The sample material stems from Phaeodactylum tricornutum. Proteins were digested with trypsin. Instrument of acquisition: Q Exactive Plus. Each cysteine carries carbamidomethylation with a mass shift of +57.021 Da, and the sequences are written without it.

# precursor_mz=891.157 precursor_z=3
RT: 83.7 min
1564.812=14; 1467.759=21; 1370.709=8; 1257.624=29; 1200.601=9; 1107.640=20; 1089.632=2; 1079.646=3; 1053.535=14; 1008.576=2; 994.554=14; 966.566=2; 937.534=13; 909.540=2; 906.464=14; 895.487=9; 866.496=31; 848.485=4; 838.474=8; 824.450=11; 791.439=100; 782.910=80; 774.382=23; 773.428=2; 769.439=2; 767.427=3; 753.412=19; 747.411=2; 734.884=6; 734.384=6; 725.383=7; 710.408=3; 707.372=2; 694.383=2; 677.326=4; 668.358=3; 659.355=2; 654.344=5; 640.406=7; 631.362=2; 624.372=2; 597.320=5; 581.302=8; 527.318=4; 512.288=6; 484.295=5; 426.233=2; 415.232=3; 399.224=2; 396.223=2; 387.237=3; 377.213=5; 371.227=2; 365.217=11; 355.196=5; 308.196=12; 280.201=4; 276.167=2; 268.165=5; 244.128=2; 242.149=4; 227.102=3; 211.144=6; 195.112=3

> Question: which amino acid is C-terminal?
R, arginine.

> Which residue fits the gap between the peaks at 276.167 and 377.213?
The gap equals 101.046 and corresponds to threonine (T), which has a residue mass of 101.048.

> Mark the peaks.
y2 +TR 276.167 | y3 +T 377.213 | y5 +GF 581.302 | y6 +L 694.383 | y7 +P 791.439 | y7(2+) 396.223 | y8 +D 906.464 | y9 +F 1053.535 | y10 +F 1200.601 | y11 +G 1257.624 | y12 +I 1370.709 | y13 +P 1467.759 | y13(2+) 734.384 | y14 +P 1564.812 | y14(2+) 782.910 | b3 +AVA 242.149 | b7 725.383 | b9 +IG 895.487 | b10 +V 994.554 | b11 +L 1107.640 | y7-H2O 773.428 | b7-H2O 707.372 | b11-H2O 1089.632 | a10 966.566 | a11 1079.646 | internal PP 195.112 | internal LP 211.144 | internal PE 227.102 | internal VAP 268.165 | internal LPP 308.196 | internal PEK 355.196 | internal PPIG 365.217 | internal KEI 371.227 | internal EIGV 399.224 | internal PIGF 415.232 | internal APEK 426.233 | internal PPIGF 512.288 | internal PEKEI 597.320 | internal PEKEIG 654.344 | internal PPIGFF 659.355 | internal PIGFFD 677.326 | y13(2+) isotope 734.884

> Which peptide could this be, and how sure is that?
AVAPEKEIGVLPPIGFFDPLGFTTR, confident

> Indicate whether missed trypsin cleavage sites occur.
Yes, 1: after K6.

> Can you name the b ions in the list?
b3, b7, b9, b10 and b11.